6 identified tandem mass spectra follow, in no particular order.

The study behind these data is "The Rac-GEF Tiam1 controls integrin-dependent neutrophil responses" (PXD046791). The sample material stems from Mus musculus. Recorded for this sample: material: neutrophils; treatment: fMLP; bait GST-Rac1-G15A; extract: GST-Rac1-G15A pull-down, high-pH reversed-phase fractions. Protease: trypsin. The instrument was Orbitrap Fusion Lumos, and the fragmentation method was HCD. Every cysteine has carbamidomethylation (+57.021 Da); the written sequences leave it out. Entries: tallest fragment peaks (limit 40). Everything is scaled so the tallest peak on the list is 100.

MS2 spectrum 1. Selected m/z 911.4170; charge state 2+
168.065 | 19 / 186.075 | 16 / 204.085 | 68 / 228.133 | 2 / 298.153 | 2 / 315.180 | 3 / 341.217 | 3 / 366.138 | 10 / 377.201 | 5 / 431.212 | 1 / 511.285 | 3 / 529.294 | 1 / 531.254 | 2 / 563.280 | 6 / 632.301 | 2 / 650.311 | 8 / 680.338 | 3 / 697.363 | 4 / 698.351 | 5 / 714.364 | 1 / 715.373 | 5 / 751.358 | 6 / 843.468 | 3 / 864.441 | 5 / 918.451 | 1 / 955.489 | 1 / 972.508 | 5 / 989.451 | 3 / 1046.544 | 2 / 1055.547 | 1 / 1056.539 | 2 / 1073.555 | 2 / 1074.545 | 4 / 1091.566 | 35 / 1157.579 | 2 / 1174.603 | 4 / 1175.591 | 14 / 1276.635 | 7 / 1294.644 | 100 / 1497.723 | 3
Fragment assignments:
377.201 y3
563.280 y4
650.311 y5
751.358 y6
864.441 y7
228.133 b2
341.217 b3
529.294 b5
715.373 b6
843.468 b7
972.508 b8
632.301 y5-H2O
511.285 b5-H2O
697.363 b6-H2O
698.351 b6-NH3
955.489 b8-NH3
168.065 HexNAc-2H2O oxonium
186.075 HexNAc-H2O oxonium
204.085 HexNAc oxonium
366.138 HexHexNAc oxonium
1091.566 Y0
1294.644 Y1
1497.723 Y2
315.180 int WK
531.254 int SWKE
Top candidate: LN[Glycan:HexNAc2Hex2]LTSWKET
How sure: 90%

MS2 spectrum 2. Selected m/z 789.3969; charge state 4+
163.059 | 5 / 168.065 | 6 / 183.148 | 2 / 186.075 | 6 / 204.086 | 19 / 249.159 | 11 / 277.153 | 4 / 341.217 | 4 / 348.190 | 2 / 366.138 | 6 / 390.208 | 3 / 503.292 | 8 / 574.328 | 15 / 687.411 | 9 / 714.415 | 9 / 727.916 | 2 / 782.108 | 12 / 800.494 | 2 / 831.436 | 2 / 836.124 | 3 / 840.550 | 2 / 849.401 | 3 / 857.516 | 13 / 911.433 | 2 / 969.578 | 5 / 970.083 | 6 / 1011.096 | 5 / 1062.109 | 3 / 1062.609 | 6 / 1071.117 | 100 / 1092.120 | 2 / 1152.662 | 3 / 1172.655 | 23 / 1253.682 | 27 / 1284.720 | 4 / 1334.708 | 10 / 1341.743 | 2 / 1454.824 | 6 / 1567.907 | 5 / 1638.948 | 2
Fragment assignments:
390.208 y3
503.292 y4
574.328 y5
687.411 y6
800.494 y7
857.516 y8
168.065 HexNAc-2H2O oxonium
186.075 HexNAc-H2O oxonium
204.086 HexNAc oxonium
366.138 HexHexNAc oxonium
714.415 Y1(3+)
782.108 Y2(3+)
836.124 Y3(3+)
969.578 Y0(2+)
1071.117 Y1(2+)
1172.655 Y2(2+)
1253.682 Y3(2+)
1334.708 Y4(2+)
970.083 Y0(2+) isotope
Top candidate: KLRN[Glycan:HexNAc2Hex5]LTNQLGLLAINTR
How sure: 90%

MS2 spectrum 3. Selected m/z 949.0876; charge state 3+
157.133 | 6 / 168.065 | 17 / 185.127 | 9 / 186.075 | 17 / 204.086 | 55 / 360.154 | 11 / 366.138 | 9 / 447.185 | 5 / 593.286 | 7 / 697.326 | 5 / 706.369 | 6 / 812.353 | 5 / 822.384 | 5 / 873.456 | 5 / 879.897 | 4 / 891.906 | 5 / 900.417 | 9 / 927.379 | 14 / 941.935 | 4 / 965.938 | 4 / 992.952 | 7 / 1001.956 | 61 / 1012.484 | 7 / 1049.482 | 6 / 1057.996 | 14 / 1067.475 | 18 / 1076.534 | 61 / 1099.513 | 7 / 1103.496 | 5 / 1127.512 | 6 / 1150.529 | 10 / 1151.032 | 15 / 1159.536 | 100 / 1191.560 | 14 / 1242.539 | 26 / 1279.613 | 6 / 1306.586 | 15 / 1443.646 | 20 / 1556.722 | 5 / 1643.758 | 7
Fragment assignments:
873.456 y7
900.417 y15(2+)
965.938 y16(2+)
185.127 b2
1012.484 b9
1127.512 b10
1242.539 b11
891.906 y15-NH3(2+)
157.133 a2
1099.513 a10
168.065 HexNAc-2H2O oxonium
186.075 HexNAc-H2O oxonium
204.086 HexNAc oxonium
366.138 HexHexNAc oxonium
1057.996 Y0(2+)
1159.536 Y1(2+)
360.154 int PFD
447.185 int PFDS
697.326 int PFDSLH
Top candidate: ALMPFDSLHDDPCLLTN[Glycan:HexNAc2Hex2]R
How sure: 90%

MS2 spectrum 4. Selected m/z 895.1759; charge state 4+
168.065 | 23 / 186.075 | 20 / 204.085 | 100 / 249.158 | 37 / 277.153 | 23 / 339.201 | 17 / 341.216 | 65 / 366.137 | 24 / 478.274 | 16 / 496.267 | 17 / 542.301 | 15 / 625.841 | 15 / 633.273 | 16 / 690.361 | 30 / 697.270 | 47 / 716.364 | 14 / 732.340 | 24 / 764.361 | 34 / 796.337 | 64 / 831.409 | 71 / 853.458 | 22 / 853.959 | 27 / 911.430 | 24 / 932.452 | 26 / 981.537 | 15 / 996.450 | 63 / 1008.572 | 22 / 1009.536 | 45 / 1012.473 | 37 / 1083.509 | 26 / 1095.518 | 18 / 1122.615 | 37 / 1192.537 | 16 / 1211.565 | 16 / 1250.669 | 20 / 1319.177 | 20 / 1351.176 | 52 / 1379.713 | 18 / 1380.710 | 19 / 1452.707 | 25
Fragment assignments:
697.270 y5
796.337 y6
996.450 y8
1095.518 y9
542.301 b5
1009.536 b10
1122.615 b11
1250.669 b12
625.841 b12(2+)
1379.713 b13
690.361 b13(2+)
853.458 b16(2+)
633.273 y5-CH4SO
732.340 y6-CH4SO
831.409 y7-CH4SO
932.452 y8-CH4SO
1192.537 y10-NH3
496.267 b10-H2O(2+)
981.537 a10
168.065 HexNAc-2H2O oxonium
186.075 HexNAc-H2O oxonium
204.085 HexNAc oxonium
366.137 HexHexNAc oxonium
1351.176 Y0(2+)
1452.707 Y1(2+)
341.216 int VLQ
853.959 b16(2+) isotope
1380.710 b13 isotope
Top candidate: LGTNRPSPSVLQELNVTVVTNM[Oxidation]CR carrying about 876 Da of N-glycan of unsettled composition
How sure: 90%

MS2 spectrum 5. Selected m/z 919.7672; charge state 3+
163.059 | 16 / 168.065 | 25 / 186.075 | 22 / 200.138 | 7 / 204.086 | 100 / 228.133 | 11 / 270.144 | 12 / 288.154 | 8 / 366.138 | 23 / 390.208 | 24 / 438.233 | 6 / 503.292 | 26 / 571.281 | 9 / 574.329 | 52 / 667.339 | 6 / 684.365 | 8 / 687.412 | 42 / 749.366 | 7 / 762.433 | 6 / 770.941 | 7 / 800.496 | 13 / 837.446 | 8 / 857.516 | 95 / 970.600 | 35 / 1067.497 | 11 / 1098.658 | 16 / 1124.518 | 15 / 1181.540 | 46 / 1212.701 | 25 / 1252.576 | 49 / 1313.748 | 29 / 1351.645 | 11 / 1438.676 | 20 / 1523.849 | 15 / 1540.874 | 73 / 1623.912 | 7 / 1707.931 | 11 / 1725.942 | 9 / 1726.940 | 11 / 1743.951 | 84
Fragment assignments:
390.208 y3
503.292 y4
574.329 y5
687.412 y6
800.496 y7
857.516 y8
970.600 y9
1098.658 y10
1212.701 y11
1313.748 y12
228.133 b2
571.281 b5
684.365 b6
667.339 b6-NH3
837.446 b8-NH3
200.138 a2
168.065 HexNAc-2H2O oxonium
186.075 HexNAc-H2O oxonium
204.086 HexNAc oxonium
366.138 HexHexNAc oxonium
770.941 Y0(2+)
1540.874 Y0
1743.951 Y1
Top candidate: N[Glycan:HexNAc2Hex5]LTNQLGLLAINTR
How sure: 90%

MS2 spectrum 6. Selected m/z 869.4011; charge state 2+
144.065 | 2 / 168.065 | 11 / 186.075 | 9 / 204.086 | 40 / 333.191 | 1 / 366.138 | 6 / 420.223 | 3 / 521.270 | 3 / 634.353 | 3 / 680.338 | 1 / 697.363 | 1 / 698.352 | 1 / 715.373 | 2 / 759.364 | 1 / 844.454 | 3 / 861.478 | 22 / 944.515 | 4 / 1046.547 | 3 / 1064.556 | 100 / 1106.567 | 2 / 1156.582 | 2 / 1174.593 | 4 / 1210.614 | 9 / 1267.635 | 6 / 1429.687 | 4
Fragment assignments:
333.191 y2
420.223 y3
521.270 y4
634.353 y5
715.373 b6
697.363 b6-H2O
698.352 b6-NH3
144.065 HexNAc fragment oxonium
168.065 HexNAc-2H2O oxonium
186.075 HexNAc-H2O oxonium
204.086 HexNAc oxonium
366.138 HexHexNAc oxonium
861.478 Y0
1064.556 Y1
1210.614 Y1+Fuc
1267.635 Y2
1429.687 Y3
Top candidate: LN[Glycan:HexNAc2Hex2Fuc1]LTSWK
How sure: 90%